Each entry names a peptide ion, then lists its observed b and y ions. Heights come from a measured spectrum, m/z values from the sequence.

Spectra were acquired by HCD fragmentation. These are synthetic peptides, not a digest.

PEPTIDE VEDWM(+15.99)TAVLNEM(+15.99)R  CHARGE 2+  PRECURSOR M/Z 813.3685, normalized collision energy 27
```text
- 175.119 : 6.1 [y1]
- 229.118 : 19.9 [b2]
- 322.154 : 10.3 [y2]
- 344.145 : 33.6 [b3]
- 451.197 : 13.4 [y3]
- 530.225 : 15.4 [b4]
- 548.760 : 6.6 [y9++]
- 565.240 : 56.2 [y4]
- 641.800 : 21.2 [y10++]
- 677.260 : 16.6 [b5]
- 678.324 : 100.0 [y5]
- 699.313 : 8.6 [y11++]
- 763.834 : 7.4 [y12++]
- 777.392 : 83.3 [y6]
- 848.429 : 56.6 [y7]
- 849.345 : 13.6 [b7]
- 948.413 : 16.4 [b8]
- 949.477 : 95.8 [y8]
- 1061.497 : 6.6 [b9]
- 1096.513 : 47.9 [y9]
- 1282.592 : 6.8 [y10]
- 1397.619 : 14.0 [y11]
```

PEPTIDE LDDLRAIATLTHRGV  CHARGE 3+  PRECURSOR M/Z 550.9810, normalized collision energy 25
```text
- 118.086 : 2.0 [y1]
- 175.108 : 1.0 [y2]
- 229.118 : 10.8 [b2]
- 234.638 : 7.5 [y4++]
- 285.161 : 24.1 [y5++]
- 331.209 : 6.5 [y3]
- 341.703 : 18.9 [y6++]
- 342.687 : 4.5 [b6++]
- 344.145 : 4.4 [b3]
- 392.227 : 23.9 [y7++]
- 399.229 : 7.3 [b7++]
- 427.746 : 13.9 [y8++]
- 434.748 : 9.6 [b8++]
- 468.268 : 39.0 [y4]
- 485.272 : 16.7 [b9++]
- 519.806 : 1.6 [y10++]
- 541.814 : 7.4 [b10++]
- 569.315 : 100.0 [y5]
- 592.338 : 8.9 [b11++]
- 597.857 : 2.8 [y11++]
- 613.330 : 2.0 [b5]
- 654.399 : 13.3 [y12++]
- 660.867 : 1.9 [b12++]
- 682.399 : 22.7 [y6]
- 684.367 : 8.9 [b6]
- 711.912 : 25.1 [y13++]
- 769.426 : 33.2 [y14++]
- 783.447 : 15.0 [y7]
- 797.452 : 9.0 [b7]
- 854.484 : 10.0 [y8]
- 868.489 : 16.9 [b8]
- 969.536 : 23.6 [b9]
- 1082.620 : 7.0 [b10]
- 1183.668 : 2.0 [b11]
```

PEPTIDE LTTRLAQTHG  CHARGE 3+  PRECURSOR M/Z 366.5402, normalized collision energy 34
```text
- 213.098 : 100.0 [y2]
- 215.139 : 6.4 [b2]
- 257.124 : 0.6 [y5++]
- 314.146 : 18.2 [y3]
- 391.717 : 3.0 [y7++]
- 442.241 : 22.3 [y8++]
- 472.288 : 5.7 [b4]
- 492.765 : 42.7 [y9++]
- 513.242 : 5.5 [y5]
- 626.326 : 5.9 [y6]
- 782.427 : 2.8 [y7]
- 883.474 : 1.0 [y8]
```

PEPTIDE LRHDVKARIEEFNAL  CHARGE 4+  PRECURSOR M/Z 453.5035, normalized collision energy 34
```text
- 132.102 : 74.7 [y1]
- 203.139 : 22.0 [y2]
- 261.643 : 14.3 [b4++]
- 270.192 : 10.3 [b2]
- 311.177 : 5.0 [b5++]
- 406.907 : 9.6 [b10+++]
- 407.251 : 11.2 [b3]
- 449.921 : 31.1 [b11+++]
- 488.794 : 4.7 [b8++]
- 498.944 : 14.8 [b12+++]
- 522.278 : 80.3 [b4]
- 536.958 : 10.4 [b13+++]
- 545.336 : 2.9 [b9++]
- 560.637 : 2.8 [b14+++]
- 609.857 : 18.2 [b10++]
- 621.347 : 11.0 [b5]
- 674.378 : 100.0 [b11++]
- 747.912 : 49.8 [b12++]
- 804.934 : 54.9 [b13++]
```

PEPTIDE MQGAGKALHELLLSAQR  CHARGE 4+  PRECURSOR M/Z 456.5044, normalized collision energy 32
```text
- 175.119 : 17.3 [y1]
- 187.611 : 1.0 [y3++]
- 231.127 : 3.5 [y4++]
- 260.106 : 18.5 [b2]
- 287.144 : 1.0 [b6++]
- 287.669 : 2.2 [y5++]
- 298.825 : 1.2 [b9+++]
- 303.178 : 13.2 [y2]
- 317.128 : 5.5 [b3]
- 341.840 : 5.4 [b10+++]
- 374.215 : 23.1 [y3]
- 379.534 : 3.2 [b11+++]
- 388.165 : 3.2 [b4]
- 447.734 : 8.3 [b9++]
- 461.247 : 100.0 [y4]
- 512.256 : 33.7 [b10++]
- 533.804 : 1.0 [y9++]
- 568.798 : 33.0 [b11++]
- 574.331 : 37.2 [y5]
- 625.340 : 7.8 [b12++]
- 687.415 : 12.6 [y6]
- 800.499 : 4.2 [y7]
- 894.461 : 1.2 [b9]
- 929.541 : 2.4 [y8]
```